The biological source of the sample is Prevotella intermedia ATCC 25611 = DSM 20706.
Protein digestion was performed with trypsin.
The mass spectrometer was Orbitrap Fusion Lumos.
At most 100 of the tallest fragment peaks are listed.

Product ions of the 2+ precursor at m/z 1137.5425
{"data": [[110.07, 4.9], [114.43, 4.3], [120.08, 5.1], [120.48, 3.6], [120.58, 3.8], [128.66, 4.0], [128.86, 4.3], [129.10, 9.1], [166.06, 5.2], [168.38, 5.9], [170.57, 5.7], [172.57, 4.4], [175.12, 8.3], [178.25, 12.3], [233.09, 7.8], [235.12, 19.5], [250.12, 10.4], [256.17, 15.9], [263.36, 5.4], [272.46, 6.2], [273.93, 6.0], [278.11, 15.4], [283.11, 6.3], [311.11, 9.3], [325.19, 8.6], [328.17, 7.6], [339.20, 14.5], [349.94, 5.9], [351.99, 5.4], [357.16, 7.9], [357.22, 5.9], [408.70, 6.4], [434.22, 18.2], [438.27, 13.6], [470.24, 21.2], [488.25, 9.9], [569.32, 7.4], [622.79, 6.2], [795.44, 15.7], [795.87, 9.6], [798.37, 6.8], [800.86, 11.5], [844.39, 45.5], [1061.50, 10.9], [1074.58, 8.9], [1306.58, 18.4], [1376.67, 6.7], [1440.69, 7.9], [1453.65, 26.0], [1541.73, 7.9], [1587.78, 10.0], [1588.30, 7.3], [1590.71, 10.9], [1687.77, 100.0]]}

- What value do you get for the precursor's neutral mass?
  Take the m/z, subtract 1.00728, multiply what remains by 2, and you get 2273.070 Da.

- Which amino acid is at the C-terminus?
  Arginine, symbol R.

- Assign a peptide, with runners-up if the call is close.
  AALMTVPHFMNAQELADVC(cam)R [98%]

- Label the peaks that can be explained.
  - 1687.77: y14
- 844.39: y14(2+)
- 1453.65: y12
- 470.24: b5-H2O
- 235.12: internal PH
- 1306.58: y11
- 434.22: y3
- 256.17: b3
- 1061.50: y9
- 1590.71: y13
- 488.25: b5
- 795.87: y13(2+)
- 175.12: y1
- 1541.73: b14
- 233.09: internal MT
- 569.32: b6-H2O
- 120.08: immonium F
- 110.07: immonium H

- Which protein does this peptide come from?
  Peptidase S41 (CTM53_01350, A0AAJ3RR46), residues 238 to 257 (not unique: other genes encoding it, 5).

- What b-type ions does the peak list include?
  b3, b5 and b14.

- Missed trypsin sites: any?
  There are none.